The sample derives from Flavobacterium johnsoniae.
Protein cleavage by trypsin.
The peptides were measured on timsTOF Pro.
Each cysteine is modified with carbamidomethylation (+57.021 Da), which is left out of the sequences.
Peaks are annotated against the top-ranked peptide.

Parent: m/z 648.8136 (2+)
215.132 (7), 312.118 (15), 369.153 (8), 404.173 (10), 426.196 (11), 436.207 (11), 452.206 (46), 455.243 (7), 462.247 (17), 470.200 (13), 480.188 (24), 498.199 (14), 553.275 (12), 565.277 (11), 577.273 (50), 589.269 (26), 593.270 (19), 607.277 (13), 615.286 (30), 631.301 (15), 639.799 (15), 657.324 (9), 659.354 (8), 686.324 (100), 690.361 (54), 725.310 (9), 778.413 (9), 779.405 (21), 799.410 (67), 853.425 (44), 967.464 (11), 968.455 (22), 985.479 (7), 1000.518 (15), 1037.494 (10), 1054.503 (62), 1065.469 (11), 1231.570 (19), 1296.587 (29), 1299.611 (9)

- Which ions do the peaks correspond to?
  {"b4-18": 426.196, "y3": 462.247, "y4": 577.273, "b5-18": 589.269, "b5": 607.277, "y5": 690.361, "y6": 853.425, "y7": 967.464, "y8": 1054.503}

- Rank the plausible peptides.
  EISNYIDWTR
Confidence: near certain

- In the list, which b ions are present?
  b5.

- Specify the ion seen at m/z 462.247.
  m/z: 462.247 | Ion: y3 | Description: the last 3 residues (WTR), charge 1+